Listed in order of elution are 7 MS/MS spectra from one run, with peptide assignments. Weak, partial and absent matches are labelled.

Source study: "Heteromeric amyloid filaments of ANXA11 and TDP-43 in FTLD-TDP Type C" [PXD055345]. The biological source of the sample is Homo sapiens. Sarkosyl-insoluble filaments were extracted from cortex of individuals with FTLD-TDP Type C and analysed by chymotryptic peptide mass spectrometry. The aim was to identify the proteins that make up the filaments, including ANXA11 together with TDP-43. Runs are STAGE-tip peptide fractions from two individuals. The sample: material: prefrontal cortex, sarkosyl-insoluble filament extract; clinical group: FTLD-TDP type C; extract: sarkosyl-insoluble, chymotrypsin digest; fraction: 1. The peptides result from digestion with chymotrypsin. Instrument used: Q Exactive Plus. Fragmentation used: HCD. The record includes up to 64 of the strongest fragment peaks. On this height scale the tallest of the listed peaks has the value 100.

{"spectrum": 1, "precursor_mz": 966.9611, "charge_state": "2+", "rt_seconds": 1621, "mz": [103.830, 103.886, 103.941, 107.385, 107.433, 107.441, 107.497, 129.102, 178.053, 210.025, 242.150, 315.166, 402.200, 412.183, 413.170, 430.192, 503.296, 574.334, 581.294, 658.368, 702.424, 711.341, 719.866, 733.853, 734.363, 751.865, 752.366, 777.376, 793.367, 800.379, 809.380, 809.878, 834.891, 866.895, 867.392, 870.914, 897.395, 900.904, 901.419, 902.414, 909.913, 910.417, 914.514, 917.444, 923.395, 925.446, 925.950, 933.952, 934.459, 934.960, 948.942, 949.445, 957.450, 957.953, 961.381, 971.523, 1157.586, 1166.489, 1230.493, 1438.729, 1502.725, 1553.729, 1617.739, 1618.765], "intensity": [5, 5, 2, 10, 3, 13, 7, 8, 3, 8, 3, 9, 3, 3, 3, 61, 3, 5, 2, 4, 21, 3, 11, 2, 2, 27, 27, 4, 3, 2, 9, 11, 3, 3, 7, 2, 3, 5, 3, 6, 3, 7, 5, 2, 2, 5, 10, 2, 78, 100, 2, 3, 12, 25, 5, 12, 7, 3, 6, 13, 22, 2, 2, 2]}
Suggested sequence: KADDPTM[Oxidation]GEGPDKARSQL selected as M+1 - very high
PTMs: oxidation on M7
Matched intensity: 81%
Cleavages seen: 12 of 17
Order not fixed by the main ion series: P5-M7, G8-E9, P11-D12, S16-Q17
Identified fragments: 934.960 (precursor-CH4SO++ isotope); 934.459 (precursor-CH4SO++); 430.192 (b4); 752.366 (y14++ isotope); 751.865 (y14++); 957.953 (precursor-NH3++); 1502.725 (y14); 702.424 (y6); 1438.729 (y14-CH4SO); 957.450 (precursor-H2O++); 971.523 (y9); 719.866 (y14-CH4SO++); 809.878 (y15++ isotope); 315.166 (b3); 809.380 (y15++); 1157.586 (y11); 867.392 (y16++ isotope); 1230.493 (b12); 902.414 (y17++); 961.381 (b9); 574.334 (y5); 914.514 (y8); 900.904 (b17++); 777.376 (y15-CH4SO++); 242.150 (y2-H2O); 413.170 (b4-NH3); 412.183 (b4-H2O); 866.895 (y16++); 793.367 (b15++); 503.296 (y4); 834.891 (y16-CH4SO++); 897.395 (b9-CH4SO); 402.200 (a4); 1166.489 (b12-CH4SO); 1617.739 (y15); 800.379 (y15-H2O++)

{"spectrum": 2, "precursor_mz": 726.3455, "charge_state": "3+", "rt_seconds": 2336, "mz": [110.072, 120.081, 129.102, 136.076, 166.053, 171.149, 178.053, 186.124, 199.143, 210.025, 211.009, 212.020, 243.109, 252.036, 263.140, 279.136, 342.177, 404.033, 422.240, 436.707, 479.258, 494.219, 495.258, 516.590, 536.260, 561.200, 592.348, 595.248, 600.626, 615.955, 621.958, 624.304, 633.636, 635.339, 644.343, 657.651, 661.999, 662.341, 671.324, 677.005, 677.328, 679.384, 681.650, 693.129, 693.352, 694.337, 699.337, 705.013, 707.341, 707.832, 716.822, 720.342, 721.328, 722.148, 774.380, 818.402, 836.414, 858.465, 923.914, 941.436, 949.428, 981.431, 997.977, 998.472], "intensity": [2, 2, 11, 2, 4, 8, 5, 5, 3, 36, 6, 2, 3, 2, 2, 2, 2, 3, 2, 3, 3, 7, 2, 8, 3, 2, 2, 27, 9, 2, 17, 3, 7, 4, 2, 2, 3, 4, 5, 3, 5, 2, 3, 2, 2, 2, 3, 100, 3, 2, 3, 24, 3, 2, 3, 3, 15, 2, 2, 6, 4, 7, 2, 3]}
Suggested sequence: VVDSNDRERVNEAREELM[Oxidation] - moderate
Identified fragments: 705.013 (precursor-CH4SO+++); 720.342 (precursor-H2O+++); 621.958 (y15+++); 171.149 (a2); 981.431 (y16-NH3++); 941.436 (b16-NH3++); 166.053 (y1); 199.143 (b2); 707.341 (b12++); 774.380 (y12++); 998.472 (b17-NH3++ isotope); 536.260 (b9++); 997.977 (b17-NH3++); 279.136 (y2); 923.914 (y15-NH3++)

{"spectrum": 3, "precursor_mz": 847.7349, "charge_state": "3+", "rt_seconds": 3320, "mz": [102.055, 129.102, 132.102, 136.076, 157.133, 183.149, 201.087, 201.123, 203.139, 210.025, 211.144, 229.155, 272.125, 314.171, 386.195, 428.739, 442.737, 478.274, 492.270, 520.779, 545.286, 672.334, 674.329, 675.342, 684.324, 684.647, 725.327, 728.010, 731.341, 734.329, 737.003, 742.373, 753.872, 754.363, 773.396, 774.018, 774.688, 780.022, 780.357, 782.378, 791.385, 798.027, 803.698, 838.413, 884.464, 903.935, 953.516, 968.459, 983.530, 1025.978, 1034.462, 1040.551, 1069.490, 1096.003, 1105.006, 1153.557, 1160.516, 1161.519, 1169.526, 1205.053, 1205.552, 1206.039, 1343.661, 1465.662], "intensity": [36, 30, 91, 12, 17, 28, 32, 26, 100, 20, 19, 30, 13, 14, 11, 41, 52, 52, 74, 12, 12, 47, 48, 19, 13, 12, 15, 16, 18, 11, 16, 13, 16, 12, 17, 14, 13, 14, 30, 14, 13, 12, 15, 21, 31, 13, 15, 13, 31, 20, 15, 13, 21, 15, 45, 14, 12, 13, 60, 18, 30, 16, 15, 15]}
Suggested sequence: MREKEPIVGSTDYGKDEDSAEAL selected as M+1 - very high
PTMs: none
Matched intensity: 63%
Cleavages seen: 16 of 22
Order not fixed by the main ion series: M1-K4, S10-D12, K15-D16
Identified fragments: 203.139 (y2); 132.102 (y1); 492.270 (b8++); 1169.526 (b21++); 442.737 (b7++); 674.329 (b5); 672.334 (b12++); 1105.006 (b20++); 102.055 (imm(E)); 201.087 (int AE); 884.464 (b7); 983.530 (b8); 1205.552 (b22++ isotope); 183.149 (int PI-CO); 1069.490 (b19++); 1025.978 (b18++); 211.144 (int PI); 1205.053 (b22++); 753.872 (b13++); 1343.661 (b12); 1034.462 (y10); 1096.003 (b20-H2O++); 314.171 (y3-H2O); 782.378 (b14++); 903.935 (b16++); 968.459 (b17++); 272.125 (int AEA); 1040.551 (b9); 136.076 (imm(Y)); 545.286 (b4); 1160.516 (b21-H2O++); 520.779 (b9++); 386.195 (b6++)

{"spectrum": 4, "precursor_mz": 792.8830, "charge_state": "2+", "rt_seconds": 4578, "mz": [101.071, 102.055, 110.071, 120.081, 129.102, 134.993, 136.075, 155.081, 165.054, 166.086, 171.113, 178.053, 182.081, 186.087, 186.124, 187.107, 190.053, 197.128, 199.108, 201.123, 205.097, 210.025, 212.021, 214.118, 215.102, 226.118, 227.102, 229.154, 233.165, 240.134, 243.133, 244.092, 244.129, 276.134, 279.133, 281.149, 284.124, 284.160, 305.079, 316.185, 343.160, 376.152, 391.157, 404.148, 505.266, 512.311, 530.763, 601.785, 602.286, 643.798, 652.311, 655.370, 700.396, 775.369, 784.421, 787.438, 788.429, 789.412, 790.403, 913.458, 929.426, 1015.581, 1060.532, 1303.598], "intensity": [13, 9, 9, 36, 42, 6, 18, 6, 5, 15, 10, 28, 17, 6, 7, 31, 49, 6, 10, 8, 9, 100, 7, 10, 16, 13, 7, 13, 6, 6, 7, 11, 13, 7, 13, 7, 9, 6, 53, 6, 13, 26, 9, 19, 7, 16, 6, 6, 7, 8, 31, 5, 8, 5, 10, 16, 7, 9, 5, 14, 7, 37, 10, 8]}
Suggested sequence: TPQKSLEEFQDVY selected as M+1 - very high
PTMs: none
Matched intensity: 25%
Cleavages seen: 7 of 12
Order not fixed by the main ion series: T1-P2, Q3-L6, Q10-D11
Identified fragments: 120.081 (imm(F)); 652.311 (b11++); 136.075 (imm(Y)); 182.081 (y1); 913.458 (b8); 101.071 (imm(Q)); 343.160 (int QDV); 171.113 (a2); 199.108 (b2); 1060.532 (b9); 784.421 (b7); 391.157 (int FQD); 102.055 (imm(E)); 643.798 (b11-NH3++); 1303.598 (b11); 281.149 (y2); 530.763 (b9++); 655.370 (b6)

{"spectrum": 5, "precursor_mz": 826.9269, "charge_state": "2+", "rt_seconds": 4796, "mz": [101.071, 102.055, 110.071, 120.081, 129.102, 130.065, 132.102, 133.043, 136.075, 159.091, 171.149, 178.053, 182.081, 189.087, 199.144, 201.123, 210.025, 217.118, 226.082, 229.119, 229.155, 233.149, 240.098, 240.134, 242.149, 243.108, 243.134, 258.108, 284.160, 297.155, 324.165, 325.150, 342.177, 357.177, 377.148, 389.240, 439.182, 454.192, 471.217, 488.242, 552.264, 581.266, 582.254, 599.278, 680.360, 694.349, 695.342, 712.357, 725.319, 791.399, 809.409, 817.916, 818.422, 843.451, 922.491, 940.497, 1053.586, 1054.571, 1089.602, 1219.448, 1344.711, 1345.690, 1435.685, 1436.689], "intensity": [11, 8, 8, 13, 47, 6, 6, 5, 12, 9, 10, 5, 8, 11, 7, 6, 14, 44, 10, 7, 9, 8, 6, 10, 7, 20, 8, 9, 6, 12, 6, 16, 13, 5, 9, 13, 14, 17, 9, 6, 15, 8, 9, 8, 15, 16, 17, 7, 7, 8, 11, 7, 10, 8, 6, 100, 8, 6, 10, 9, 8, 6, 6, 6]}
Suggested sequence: QNVEQLPPDEIKEL selected as M+1 - high
PTMs: none
Matched intensity: 56%
Cleavages seen: 8 of 13
Order not fixed by the main ion series: Q1-N2, P8-I11, K12-E13
Identified fragments: 940.497 (y8); 243.108 (b2); 454.192 (b4-NH3); 325.150 (b3-NH3); 694.349 (b6-H2O); 680.360 (int PPDEIK); 552.264 (int PPDEI); 439.182 (int PPDE); 342.177 (b3); 389.240 (y3); 809.409 (b7); 101.071 (a1); 226.082 (b2-NH3); 818.422 (precursor-NH3++ isotope); 258.108 (int EQ); 471.217 (b4); 582.254 (b5-NH3); 599.278 (b5); 581.266 (b5-H2O); 243.134 (y2-H2O); 102.055 (imm(E)); 791.399 (b7-H2O); 843.451 (y7); 1053.586 (y9); 229.119 (int VE); 817.916 (precursor-NH3++); 712.357 (b6); 242.149 (int QL); 922.491 (y8-H2O); 324.165 (b3-H2O); 132.102 (y1); 240.098 (int EQ-H2O); 201.123 (int VE-CO); 357.177 (int VEQ)

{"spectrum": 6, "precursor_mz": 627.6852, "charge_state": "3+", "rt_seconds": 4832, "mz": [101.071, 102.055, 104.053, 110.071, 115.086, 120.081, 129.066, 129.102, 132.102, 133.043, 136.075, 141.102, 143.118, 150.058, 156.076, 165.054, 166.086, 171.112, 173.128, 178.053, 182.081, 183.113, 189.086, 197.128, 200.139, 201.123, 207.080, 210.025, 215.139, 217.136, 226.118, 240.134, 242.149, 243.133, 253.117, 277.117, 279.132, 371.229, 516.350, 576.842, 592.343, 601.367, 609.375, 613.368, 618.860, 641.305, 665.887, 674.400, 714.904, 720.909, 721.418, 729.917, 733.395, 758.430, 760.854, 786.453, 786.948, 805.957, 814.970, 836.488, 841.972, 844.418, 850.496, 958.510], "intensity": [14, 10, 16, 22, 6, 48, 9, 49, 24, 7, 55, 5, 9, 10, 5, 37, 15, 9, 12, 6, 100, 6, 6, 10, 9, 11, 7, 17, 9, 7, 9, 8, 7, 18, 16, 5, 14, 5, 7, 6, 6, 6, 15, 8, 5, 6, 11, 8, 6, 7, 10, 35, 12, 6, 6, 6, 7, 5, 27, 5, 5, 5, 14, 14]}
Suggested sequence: VTAKKKIN[Deamidated]GIFEQLGAY - moderate
Identified fragments: 182.081 (y1); 136.075 (imm(Y)); 120.081 (imm(F)); 729.917 (b13++); 814.970 (b15++); 253.117 (y2); 850.496 (b16++); 101.071 (imm(Q)); 173.128 (a2); 201.123 (b2); 665.887 (b12++); 102.055 (imm(E)); 721.418 (b13-H2O++ isotope); 171.112 (int GI); 129.066 (int GA); 143.118 (int GI-CO); 200.139 (int AK); 242.149 (int QL); 786.948 (b14++ isotope); 720.909 (b13-H2O++); 786.453 (b14++); 601.367 (b11++); 183.113 (b2-H2O); 805.957 (b15-H2O++); 277.117 (int FE); 841.972 (b16-NH3++)

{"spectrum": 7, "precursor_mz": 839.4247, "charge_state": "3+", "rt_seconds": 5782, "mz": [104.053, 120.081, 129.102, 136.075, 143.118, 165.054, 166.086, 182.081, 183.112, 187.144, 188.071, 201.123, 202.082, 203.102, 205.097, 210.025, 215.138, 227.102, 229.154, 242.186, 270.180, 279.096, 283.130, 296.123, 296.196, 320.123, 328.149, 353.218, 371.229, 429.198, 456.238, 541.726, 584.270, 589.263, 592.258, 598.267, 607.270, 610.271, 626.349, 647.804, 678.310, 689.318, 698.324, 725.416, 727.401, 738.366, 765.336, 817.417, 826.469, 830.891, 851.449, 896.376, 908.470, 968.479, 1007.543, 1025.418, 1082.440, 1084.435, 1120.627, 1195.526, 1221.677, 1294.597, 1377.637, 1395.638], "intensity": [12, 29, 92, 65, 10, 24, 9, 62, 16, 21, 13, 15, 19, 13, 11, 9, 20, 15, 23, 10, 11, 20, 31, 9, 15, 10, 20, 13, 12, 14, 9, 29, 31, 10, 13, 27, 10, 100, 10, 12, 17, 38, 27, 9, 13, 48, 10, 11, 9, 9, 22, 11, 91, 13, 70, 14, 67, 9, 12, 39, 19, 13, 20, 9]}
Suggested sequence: YDAKEASMEGIVTIVGLKPETTY selected as M+1 - very high
PTMs: none
Matched intensity: 72%
Cleavages seen: 17 of 22
Order not fixed by the main ion series: Y1-D2, A3-E5, P19-T21
Identified fragments: 610.271 (y5); 908.470 (y8); 1007.543 (y9); 1082.440 (b10); 136.075 (imm(Y)); 182.081 (y1); 738.366 (y6); 1195.526 (b11); 689.318 (b13-H2O++); 283.130 (y2); 541.726 (b10++); 698.324 (b13++); 598.267 (b11++); 851.449 (y7); 187.144 (int TI-CO); 328.149 (int PET); 279.096 (b2); 215.138 (int TI); 1377.637 (b13-H2O); 1221.677 (y11); 678.310 (b6); 183.112 (int VT-H2O); 227.102 (int PE); 201.123 (int VT); 1025.418 (b9); 429.198 (int PETT); 1294.597 (b12); 203.102 (int TT); 592.258 (y5-H2O); 647.804 (b12++); 104.053 (imm(M)); 371.229 (int GIVT); 1120.627 (y10); 896.376 (b8); 270.180 (int GIV); 589.263 (b5-H2O); 607.270 (b5); 242.186 (int LK); 765.336 (b7); 1395.638 (b13)